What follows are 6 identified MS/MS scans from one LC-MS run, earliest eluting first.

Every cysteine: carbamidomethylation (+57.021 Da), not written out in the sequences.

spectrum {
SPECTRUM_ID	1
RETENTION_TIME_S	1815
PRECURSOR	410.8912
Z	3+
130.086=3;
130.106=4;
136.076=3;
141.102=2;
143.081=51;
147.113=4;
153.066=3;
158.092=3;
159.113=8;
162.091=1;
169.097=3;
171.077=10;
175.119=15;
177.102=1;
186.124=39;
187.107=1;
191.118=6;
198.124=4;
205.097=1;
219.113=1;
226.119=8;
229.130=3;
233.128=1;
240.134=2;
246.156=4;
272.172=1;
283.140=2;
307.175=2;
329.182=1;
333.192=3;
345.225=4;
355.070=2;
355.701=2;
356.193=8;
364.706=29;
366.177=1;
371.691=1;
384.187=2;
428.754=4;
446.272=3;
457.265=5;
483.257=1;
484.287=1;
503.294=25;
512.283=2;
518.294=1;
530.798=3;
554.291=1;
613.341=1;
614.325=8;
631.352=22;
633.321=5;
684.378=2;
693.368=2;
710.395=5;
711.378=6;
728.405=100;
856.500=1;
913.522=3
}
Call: (ac)-GAFGKPQGTVAR
Confidence in the match: 99%
Chemical formula: C54H87N17O16
Peak labels: [(728.405, "y(7)"), (143.081, "a(2)"), (186.124, "int. GK"), (364.706, "y(7)++"), (503.294, "y(5)"), (631.352, "y(6)"), (175.119, "y(1)"), (171.077, "b(2)"), (356.193, "y(7)-NH3++"), (226.119, "int. PQ"), (614.325, "y(6)-NH3"), (191.118, "int. AF-CO"), (711.378, "y(7)-NH3"), (457.265, "y(9)++"), (710.395, "y(7)-H2O"), (246.156, "y(2)"), (428.754, "y(8)++"), (345.225, "y(3)"), (198.124, "int. PQ-CO"), (446.272, "y(4)"), (153.066, "b(2)-H2O"), (913.522, "y(9)"), (158.092, "y(1)-NH3"), (229.130, "y(2)-NH3"), (530.798, "y(10)++"), (333.192, "int. FGK"), (384.187, "int. PQGT"), (283.140, "int. PQG"), (355.701, "y(7)-H2O++"), (307.175, "y(6)-H2O++"), (177.102, "int. FG-CO"), (205.097, "int. FG"), (856.500, "y(8)"), (613.341, "y(6)-H2O"), (483.257, "int. PQGTV"), (554.291, "int. PQGTVA"), (329.182, "int. GTVA"), (219.113, "int. AF")]

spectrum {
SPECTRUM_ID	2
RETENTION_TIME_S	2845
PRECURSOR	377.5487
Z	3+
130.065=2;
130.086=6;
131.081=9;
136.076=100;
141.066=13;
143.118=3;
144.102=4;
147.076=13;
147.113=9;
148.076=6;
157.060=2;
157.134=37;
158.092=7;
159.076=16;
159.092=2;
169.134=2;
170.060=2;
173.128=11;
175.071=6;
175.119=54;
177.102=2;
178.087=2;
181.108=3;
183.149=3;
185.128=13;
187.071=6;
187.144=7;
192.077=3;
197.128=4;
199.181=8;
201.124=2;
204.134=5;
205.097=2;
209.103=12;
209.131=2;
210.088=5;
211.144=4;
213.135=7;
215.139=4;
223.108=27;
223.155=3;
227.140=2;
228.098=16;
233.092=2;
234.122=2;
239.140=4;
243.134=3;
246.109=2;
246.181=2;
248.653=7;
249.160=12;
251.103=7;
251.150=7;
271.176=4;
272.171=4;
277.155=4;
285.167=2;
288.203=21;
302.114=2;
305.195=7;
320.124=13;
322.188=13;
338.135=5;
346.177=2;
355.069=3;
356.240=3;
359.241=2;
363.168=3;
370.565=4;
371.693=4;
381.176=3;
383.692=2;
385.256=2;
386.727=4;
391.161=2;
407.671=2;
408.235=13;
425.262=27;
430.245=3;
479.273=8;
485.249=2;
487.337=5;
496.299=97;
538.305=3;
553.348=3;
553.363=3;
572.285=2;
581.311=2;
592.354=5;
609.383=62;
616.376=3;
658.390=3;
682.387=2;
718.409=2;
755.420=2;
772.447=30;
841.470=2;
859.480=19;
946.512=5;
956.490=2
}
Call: LASSYIAHLR
Confidence in the match: 99%
Chemical formula: C51H83N15O14
Peak labels: [(136.076, "immonium Y"), (496.299, "y(4)"), (609.383, "y(5)"), (175.119, "y(1)"), (157.134, "a(2)"), (772.447, "y(6)"), (223.108, "int. SY-CO"), (425.262, "y(3)"), (288.203, "y(2)"), (859.480, "y(7)"), (228.098, "int. ASS-H2O"), (159.076, "int. AS"), (408.235, "y(3)-NH3"), (320.124, "int. SSY-H2O"), (147.076, "int. SS-CO"), (185.128, "b(2)"), (141.066, "int. AS-H2O"), (322.188, "int. IAH"), (249.160, "int. YI-CO"), (209.103, "int. AH"), (131.081, "int. AS-CO"), (479.273, "y(4)-NH3"), (251.150, "int. HL"), (213.135, "y(3)++"), (248.653, "y(4)++"), (158.092, "y(1)-NH3"), (251.103, "int. SY"), (305.195, "y(5)++"), (175.071, "int. SS"), (946.512, "y(8)"), (592.354, "y(5)-NH3"), (338.135, "int. SSY"), (386.727, "y(6)++"), (271.176, "y(2)-NH3"), (277.155, "int. YI"), (181.108, "int. AH-CO"), (223.155, "int. HL-CO"), (430.245, "y(7)++"), (157.060, "int. SS-H2O"), (485.249, "int. YIAH"), (841.470, "y(7)-H2O"), (755.420, "y(6)-NH3"), (246.109, "int. ASS"), (233.092, "int. SY-H2O")]

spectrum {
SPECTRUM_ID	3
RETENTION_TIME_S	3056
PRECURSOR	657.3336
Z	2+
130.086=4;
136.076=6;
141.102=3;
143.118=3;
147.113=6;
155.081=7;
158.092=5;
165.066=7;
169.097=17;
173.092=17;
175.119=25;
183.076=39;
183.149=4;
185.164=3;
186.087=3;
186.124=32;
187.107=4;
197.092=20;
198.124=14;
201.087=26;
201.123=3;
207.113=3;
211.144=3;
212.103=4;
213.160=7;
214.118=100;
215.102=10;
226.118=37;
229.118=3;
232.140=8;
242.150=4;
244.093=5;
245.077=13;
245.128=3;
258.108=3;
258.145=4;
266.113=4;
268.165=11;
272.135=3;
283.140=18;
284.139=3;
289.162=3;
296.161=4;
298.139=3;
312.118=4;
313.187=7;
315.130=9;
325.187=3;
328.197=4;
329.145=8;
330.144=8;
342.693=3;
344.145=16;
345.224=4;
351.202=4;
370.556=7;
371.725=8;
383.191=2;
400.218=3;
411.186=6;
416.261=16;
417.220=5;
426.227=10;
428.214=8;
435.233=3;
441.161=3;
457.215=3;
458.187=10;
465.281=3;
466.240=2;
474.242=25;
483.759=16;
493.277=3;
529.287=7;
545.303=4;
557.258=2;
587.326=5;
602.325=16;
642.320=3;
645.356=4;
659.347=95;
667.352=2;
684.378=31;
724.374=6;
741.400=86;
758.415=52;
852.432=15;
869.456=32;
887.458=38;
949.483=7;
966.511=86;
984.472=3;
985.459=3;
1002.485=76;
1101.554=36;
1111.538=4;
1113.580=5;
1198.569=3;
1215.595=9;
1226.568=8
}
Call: (ac)-ASFPQGPIGGANR
Confidence in the match: 99%
Chemical formula: C57H88N18O18
Taxon: Homo sapiens
Peak labels: [(966.511, "y(10)"), (741.400, "y(8)"), (183.076, "b(2)-H2O"), (869.456, "y(9)"), (684.378, "y(7)"), (201.087, "b(2)"), (474.242, "y(5)"), (175.119, "y(1)"), (283.140, "int. PQG"), (173.092, "a(2)"), (483.759, "y(10)++"), (852.432, "y(9)-NH3"), (268.165, "int. GPI"), (330.144, "b(3)-H2O"), (949.483, "y(10)-NH3"), (724.374, "y(8)-NH3"), (158.092, "y(1)-NH3"), (1113.580, "y(11)"), (417.220, "y(4)"), (587.326, "y(6)"), (272.135, "y(2)-NH3"), (342.693, "y(7)++"), (435.233, "y(9)++"), (289.162, "y(2)"), (325.187, "int. GPIG"), (186.087, "int. GGA"), (493.277, "int. PQGPI"), (457.215, "y(5)-NH3"), (667.352, "y(7)-NH3")]

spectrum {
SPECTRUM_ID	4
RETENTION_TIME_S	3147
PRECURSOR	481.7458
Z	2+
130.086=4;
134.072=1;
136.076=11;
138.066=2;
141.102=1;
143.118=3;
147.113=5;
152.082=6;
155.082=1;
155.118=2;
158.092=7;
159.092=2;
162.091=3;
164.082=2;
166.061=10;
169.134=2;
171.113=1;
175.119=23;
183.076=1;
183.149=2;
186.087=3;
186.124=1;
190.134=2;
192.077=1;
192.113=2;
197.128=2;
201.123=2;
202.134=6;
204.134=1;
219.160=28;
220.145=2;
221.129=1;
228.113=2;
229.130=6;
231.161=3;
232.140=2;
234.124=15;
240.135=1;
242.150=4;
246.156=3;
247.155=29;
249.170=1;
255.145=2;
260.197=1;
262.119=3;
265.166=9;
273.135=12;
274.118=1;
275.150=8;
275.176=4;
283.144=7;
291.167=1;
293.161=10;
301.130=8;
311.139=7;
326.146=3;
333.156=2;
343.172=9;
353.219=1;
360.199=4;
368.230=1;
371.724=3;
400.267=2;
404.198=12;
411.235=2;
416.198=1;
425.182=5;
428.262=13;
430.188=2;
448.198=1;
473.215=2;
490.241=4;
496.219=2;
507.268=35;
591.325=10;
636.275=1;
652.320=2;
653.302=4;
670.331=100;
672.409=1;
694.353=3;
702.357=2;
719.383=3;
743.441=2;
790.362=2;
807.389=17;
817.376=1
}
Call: (ac)-LHYFNAR
Confidence in the match: 99%
Chemical formula: C45H63N13O11
Taxon: Homo sapiens
Peak labels: [(670.331, "y(5)"), (507.268, "y(4)"), (175.119, "y(1)"), (807.389, "y(6)"), (234.124, "int. FN-CO"), (273.135, "int. HY-CO"), (404.198, "y(6)++"), (136.076, "immonium Y"), (293.161, "b(2)"), (265.166, "a(2)"), (343.172, "y(3)-NH3"), (301.130, "int. HY"), (275.150, "b(2)-H2O"), (158.092, "y(1)-NH3"), (311.139, "int. YF"), (283.144, "int. YF-CO"), (229.130, "y(2)-NH3"), (425.182, "int. YFN"), (360.199, "y(3)"), (490.241, "y(4)-NH3"), (653.302, "y(5)-NH3"), (262.119, "int. FN"), (246.156, "y(2)"), (186.087, "int. NA"), (790.362, "y(6)-NH3"), (333.156, "int. FNA"), (496.219, "int. YFNA"), (448.198, "int. HYF")]

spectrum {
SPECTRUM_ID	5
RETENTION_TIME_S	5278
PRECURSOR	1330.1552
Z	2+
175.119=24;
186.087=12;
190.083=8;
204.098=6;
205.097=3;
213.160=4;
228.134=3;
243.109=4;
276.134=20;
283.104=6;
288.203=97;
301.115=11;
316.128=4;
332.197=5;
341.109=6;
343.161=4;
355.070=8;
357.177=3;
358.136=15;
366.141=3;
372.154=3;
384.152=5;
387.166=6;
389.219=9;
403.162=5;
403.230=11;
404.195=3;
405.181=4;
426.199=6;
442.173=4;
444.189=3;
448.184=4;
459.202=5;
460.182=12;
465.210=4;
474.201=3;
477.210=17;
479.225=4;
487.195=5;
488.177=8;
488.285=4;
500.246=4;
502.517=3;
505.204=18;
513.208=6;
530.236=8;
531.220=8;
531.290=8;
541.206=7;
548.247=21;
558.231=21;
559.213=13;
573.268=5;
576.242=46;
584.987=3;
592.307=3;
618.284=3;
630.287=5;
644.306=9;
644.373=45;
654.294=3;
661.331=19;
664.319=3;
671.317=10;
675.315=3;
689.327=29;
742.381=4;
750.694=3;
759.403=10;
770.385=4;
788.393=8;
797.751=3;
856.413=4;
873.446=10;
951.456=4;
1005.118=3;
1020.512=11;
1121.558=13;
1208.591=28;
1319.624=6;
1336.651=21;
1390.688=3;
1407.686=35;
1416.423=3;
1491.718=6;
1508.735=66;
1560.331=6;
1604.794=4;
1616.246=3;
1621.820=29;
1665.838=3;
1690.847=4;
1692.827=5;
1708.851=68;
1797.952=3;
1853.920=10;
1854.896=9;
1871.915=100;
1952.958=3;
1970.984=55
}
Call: N(deam)GQGFALVYSITAQSTFNDLQDLR
Confidence in the match: 85%
Runners-up: NGQ(deam)GFALVYSITAQSTFNDLQDLR - 15%
The fragments leave the site open.
Chemical formula: C117H179N31O40
Peak labels, taking the likeliest candidate: [(1871.915, "y(16)"), (288.203, "y(2)"), (1708.851, "y(15)"), (1508.735, "y(13)"), (1970.984, "y(17)"), (576.242, "b(6)"), (644.373, "y(5)"), (1407.686, "y(12)"), (689.327, "b(7)"), (1621.820, "y(14)"), (1208.591, "y(10)"), (175.119, "y(1)"), (1336.651, "y(11)"), (548.247, "a(6)"), (558.231, "b(6)-H2O"), (276.134, "int. GFA"), (661.331, "a(7)"), (505.204, "b(5)"), (477.210, "a(5)"), (358.136, "b(4)"), (559.213, "b(6)-NH3"), (1121.558, "y(9)"), (186.087, "int. GQ"), (403.230, "y(3)"), (1020.512, "y(8)"), (301.115, "b(3)"), (671.317, "b(7)-H2O"), (873.446, "y(7)"), (1853.920, "y(16)-H2O"), (759.403, "y(6)"), (1854.896, "y(16)-NH3"), (389.219, "int. GFAL"), (788.393, "b(8)"), (531.290, "y(4)"), (488.177, "b(5)-NH3"), (1319.624, "y(11)-NH3"), (283.104, "b(3)-H2O"), (1491.718, "y(13)-NH3"), (341.109, "b(4)-NH3"), (487.195, "b(5)-H2O"), (332.197, "int. FAL"), (1690.847, "y(15)-H2O"), (243.109, "int. GQG"), (343.161, "int. NDL"), (770.385, "b(8)-H2O"), (213.160, "int. LV"), (856.413, "y(7)-NH3"), (951.456, "b(9)"), (1604.794, "y(14)-NH3"), (404.195, "int. QGFA"), (205.097, "int. GF"), (357.177, "int. DLQ"), (1952.958, "y(17)-H2O")]

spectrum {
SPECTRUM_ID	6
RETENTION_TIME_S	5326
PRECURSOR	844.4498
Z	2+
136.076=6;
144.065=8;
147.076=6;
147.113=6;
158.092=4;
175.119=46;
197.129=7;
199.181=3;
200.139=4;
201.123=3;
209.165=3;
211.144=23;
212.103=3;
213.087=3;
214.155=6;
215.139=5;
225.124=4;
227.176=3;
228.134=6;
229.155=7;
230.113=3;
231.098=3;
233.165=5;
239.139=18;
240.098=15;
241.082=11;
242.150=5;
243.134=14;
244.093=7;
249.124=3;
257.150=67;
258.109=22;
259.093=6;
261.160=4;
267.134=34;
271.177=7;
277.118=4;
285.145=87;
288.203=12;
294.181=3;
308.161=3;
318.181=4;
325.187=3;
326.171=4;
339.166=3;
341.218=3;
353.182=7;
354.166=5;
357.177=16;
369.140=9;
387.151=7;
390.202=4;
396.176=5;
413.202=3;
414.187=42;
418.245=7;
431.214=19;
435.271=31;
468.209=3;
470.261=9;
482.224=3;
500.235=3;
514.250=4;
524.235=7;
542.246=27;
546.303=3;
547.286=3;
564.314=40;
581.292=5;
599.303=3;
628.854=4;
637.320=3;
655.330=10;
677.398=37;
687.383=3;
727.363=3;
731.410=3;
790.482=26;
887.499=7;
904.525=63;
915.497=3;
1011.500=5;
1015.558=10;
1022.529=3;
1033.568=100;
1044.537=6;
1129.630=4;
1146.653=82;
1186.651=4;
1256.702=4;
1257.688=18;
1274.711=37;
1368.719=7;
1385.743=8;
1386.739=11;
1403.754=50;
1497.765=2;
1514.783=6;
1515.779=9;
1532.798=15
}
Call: (ac)-LEEQLENLIEFIR
Confidence in the match: 99%
Chemical formula: C76H122N18O25
Taxon: Homo sapiens
Peak labels: [(1033.568, "y(8)"), (285.145, "b(2)"), (1146.653, "y(9)"), (257.150, "a(2)"), (904.525, "y(7)"), (1403.754, "y(11)"), (175.119, "y(1)"), (414.187, "b(3)"), (564.314, "y(4)"), (677.398, "y(5)"), (1274.711, "y(10)"), (267.134, "b(2)-H2O"), (435.271, "y(3)"), (542.246, "b(4)"), (790.482, "y(6)"), (258.109, "int. EQ"), (1257.688, "y(10)-NH3"), (357.177, "int. LEN"), (1532.798, "y(12)"), (240.098, "int. EQ-H2O"), (243.134, "int. LE"), (288.203, "y(2)"), (1386.739, "y(11)-NH3"), (241.082, "int. EE-H2O"), (655.330, "b(5)"), (1015.558, "y(8)-H2O"), (369.140, "int. EEQ-H2O"), (470.261, "int. LENL"), (1515.779, "y(12)-NH3"), (1385.743, "y(11)-H2O"), (271.177, "y(2)-NH3"), (244.093, "int. EN"), (387.151, "int. EEQ"), (524.235, "b(4)-H2O"), (418.245, "y(3)-NH3"), (887.499, "y(7)-NH3"), (259.093, "int. EE"), (228.134, "int. NL"), (1514.783, "y(12)-H2O"), (214.155, "int. QL-CO"), (215.139, "int. LE-CO"), (242.150, "int. QL"), (396.176, "b(3)-H2O"), (233.165, "int. FI-CO"), (1011.500, "b(8)"), (1256.702, "y(10)-H2O"), (225.124, "int. LE-H2O"), (261.160, "int. FI"), (158.092, "y(1)-NH3"), (390.202, "int. IEF"), (628.854, "y(10)-H2O++"), (514.250, "a(4)"), (200.139, "int. NL-CO"), (277.118, "int. EF"), (1129.630, "y(9)-NH3"), (231.098, "int. EE-CO"), (227.176, "int. LI"), (341.218, "int. NLI"), (547.286, "y(4)-NH3"), (230.113, "int. EQ-CO"), (637.320, "b(5)-H2O"), (199.181, "int. LI-CO"), (500.235, "int. EEQL"), (249.124, "int. EF-CO"), (546.303, "y(4)-H2O"), (339.166, "int. LEN-H2O")]

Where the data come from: Source organism: Homo sapiens. Sample details: clinical group: histologically normal; time: fetal; material: ovary; extract: SDS-PAGE gel protein fractionation; method: gel fractionation, LTQ Orbitrap Velos; fraction: 21. Peptides were produced with trypsin as the protease. For these spectra the fragmentation method was HCD.